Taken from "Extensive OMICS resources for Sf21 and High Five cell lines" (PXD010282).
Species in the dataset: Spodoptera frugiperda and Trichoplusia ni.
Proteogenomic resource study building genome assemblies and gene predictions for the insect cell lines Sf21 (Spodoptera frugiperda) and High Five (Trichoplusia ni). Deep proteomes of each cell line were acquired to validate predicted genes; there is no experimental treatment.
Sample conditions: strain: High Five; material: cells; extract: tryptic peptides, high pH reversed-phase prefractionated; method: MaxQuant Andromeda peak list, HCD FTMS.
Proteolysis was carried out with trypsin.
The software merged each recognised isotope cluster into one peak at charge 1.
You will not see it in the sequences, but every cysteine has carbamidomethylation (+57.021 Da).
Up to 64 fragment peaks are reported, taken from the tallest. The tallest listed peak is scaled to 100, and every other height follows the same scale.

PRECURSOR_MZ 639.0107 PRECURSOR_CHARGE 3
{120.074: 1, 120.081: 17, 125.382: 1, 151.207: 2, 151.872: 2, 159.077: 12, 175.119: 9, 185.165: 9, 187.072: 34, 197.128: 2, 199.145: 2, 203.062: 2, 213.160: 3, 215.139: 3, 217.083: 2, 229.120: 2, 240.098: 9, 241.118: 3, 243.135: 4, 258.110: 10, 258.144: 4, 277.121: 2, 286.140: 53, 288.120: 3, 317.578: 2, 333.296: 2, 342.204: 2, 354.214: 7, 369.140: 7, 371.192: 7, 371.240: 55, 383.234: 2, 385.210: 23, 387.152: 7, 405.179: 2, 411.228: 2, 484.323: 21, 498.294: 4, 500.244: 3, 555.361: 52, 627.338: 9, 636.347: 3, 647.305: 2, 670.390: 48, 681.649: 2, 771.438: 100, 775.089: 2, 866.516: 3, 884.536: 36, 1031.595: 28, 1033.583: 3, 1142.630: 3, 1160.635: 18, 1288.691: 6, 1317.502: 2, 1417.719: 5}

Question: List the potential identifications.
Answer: DAVVIEQEFLTDALPVR (99%)

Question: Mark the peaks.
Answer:
771.44	y(7)
371.24	y(3)
286.14	b(3)
555.36	y(5)
670.39	y(6)
884.54	y(8)
187.07	b(2)
1031.60	y(9)
385.21	b(4)
484.32	y(4)
1160.64	y(10)
120.08	F immonium
159.08	a(2)
258.11	internal EQ
240.10	internal EQ-H2O
627.34	b(6)
175.12	y(1)
185.17	internal VI-CO
369.14	internal EQE-H2O
354.21	y(3)-NH3
387.15	internal EQE
371.19	internal IEQ
1288.69	y(11)
1417.72	y(12)
243.14	internal IE
258.14	a(3)
498.29	b(5)
215.14	internal LT
213.16	internal VI
1142.63	y(10)-H2O
866.52	y(8)-H2O
288.12	internal TDA
199.15	internal VV
405.18	internal QEF
217.08	internal TD
277.12	internal EF
342.20	internal VIE
197.13	internal PV